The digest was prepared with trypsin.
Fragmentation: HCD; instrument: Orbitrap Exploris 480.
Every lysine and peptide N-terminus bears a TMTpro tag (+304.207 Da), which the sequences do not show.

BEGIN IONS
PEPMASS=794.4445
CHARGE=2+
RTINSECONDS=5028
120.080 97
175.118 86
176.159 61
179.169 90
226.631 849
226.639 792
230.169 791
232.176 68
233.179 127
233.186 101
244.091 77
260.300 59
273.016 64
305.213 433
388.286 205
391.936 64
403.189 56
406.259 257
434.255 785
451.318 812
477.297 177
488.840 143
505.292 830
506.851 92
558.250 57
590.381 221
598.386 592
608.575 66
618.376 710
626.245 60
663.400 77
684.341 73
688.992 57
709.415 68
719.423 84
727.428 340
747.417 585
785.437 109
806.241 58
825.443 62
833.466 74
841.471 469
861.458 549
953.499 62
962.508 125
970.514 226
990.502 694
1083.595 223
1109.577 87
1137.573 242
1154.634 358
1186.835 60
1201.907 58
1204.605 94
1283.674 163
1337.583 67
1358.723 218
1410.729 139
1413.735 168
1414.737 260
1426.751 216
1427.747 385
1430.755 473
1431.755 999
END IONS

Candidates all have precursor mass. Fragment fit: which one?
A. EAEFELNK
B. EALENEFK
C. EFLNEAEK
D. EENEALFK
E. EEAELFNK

B, which is EALENEFK.

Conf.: 99%
Annotated peaks: 120.080 F immonium; 244.091 int EN; 305.213 tag ion; 406.259 a1; 434.255 b1; 451.318 y1; 477.297 a2; 505.292 b2; 590.381 a3; 598.386 y2; 618.376 b3; 709.415 y3-H2O; 719.423 a4; 727.428 y3; 747.417 b4; 785.437 p-H2O 2+; 833.466 a5; 841.471 y4; 861.458 b5; 962.508 a6; 970.514 y5; 990.502 b6; 1083.595 y6; 1109.577 a7; 1137.573 b7; 1154.634 y7